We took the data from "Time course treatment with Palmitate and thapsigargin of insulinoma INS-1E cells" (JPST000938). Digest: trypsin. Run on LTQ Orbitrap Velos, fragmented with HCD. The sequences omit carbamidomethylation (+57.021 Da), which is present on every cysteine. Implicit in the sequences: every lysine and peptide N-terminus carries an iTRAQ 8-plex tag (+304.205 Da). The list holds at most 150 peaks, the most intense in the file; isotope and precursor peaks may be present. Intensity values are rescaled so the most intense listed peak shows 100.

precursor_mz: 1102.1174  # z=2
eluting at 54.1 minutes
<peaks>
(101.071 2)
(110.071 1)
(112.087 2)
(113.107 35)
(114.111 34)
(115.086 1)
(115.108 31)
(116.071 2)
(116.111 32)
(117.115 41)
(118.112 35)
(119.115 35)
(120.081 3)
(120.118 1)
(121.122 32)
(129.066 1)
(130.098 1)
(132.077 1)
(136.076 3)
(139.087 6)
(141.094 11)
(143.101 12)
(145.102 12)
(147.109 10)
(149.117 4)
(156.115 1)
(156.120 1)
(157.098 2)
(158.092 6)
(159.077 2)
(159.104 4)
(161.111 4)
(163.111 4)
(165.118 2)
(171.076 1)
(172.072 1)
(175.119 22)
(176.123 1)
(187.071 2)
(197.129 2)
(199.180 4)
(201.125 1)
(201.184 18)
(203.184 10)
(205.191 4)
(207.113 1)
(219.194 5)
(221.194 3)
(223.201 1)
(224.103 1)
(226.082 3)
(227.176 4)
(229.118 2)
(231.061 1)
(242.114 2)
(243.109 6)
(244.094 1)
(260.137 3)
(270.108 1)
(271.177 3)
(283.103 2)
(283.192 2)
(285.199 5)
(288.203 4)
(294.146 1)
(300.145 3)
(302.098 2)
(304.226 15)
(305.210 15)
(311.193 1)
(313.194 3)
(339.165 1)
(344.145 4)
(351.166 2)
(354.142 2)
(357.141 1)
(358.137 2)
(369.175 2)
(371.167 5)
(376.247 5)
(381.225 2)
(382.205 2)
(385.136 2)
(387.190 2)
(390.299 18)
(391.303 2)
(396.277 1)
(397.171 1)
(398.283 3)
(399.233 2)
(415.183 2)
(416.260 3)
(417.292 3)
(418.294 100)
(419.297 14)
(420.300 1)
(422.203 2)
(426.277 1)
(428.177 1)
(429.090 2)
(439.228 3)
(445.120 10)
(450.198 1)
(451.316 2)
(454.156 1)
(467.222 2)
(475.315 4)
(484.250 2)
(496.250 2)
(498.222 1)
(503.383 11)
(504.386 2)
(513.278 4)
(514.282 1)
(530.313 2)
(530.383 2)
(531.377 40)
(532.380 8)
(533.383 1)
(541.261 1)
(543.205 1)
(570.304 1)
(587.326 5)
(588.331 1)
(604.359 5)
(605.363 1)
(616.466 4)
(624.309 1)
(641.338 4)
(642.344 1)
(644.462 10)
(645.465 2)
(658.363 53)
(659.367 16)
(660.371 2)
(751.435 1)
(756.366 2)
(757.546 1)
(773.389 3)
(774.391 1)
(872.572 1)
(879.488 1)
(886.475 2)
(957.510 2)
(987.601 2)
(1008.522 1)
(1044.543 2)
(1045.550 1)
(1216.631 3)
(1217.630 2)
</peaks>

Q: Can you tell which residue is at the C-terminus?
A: The residue is arginine (R).

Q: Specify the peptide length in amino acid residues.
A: Its length is 18 residues.

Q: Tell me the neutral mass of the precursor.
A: Multiplying (m/z − 1.00728) by 2 gives a neutral mass of 2202.220 Da.

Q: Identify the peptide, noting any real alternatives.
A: LLILDDATSALDAGNQLR, probability 99%

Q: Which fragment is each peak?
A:
175.119 y1
288.203 y2
416.260 y3
587.326 y5
658.363 y6
773.389 y7
886.475 y8
957.510 y9
1044.543 y10
1216.631 y12
418.294 b1
531.377 b2
644.462 b3
757.546 b4
872.572 b5
987.601 b6
158.092 y1-NH3
271.177 y2-NH3
399.233 y3-NH3
513.278 y4-NH3
570.304 y5-NH3
641.338 y6-NH3
756.366 y7-NH3
390.299 a1
503.383 a2
616.466 a3
129.066 AG internal
159.077 SA internal
172.072 GN internal
187.071 DA internal
199.180 LI-CO internal
201.125 LD-CO internal
227.176 LI internal
229.118 LD internal
231.061 DD internal
243.109 NQ internal
244.094 DAG internal
302.098 DDA internal
344.145 LDD internal
358.137 DAGN internal
371.167 AGNQ internal
387.190 SALD internal
415.183 LDDA internal
101.071 immonium Q
112.087 immonium R-NH3
305.210 whole tag
113.107 reporter
114.111 reporter
115.108 reporter
116.111 reporter
117.115 reporter
118.112 reporter
119.115 reporter
120.118 reporter
121.122 reporter
176.123 y1 13C
391.303 a1 13C
419.297 b1 13C
420.300 b1 13C2
504.386 a2 13C
514.282 y4-NH3 13C
532.380 b2 13C
533.383 b2 13C2
588.331 y5 13C
642.344 y6-NH3 13C
645.465 b3 13C
659.367 y6 13C
660.371 y6 13C2
774.391 y7 13C
1045.550 y10 13C
1217.630 y12 13C

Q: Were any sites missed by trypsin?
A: No missed sites.

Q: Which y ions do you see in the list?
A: y1, y2, y3, y5, y6, y7, y8, y9, y10 and y12.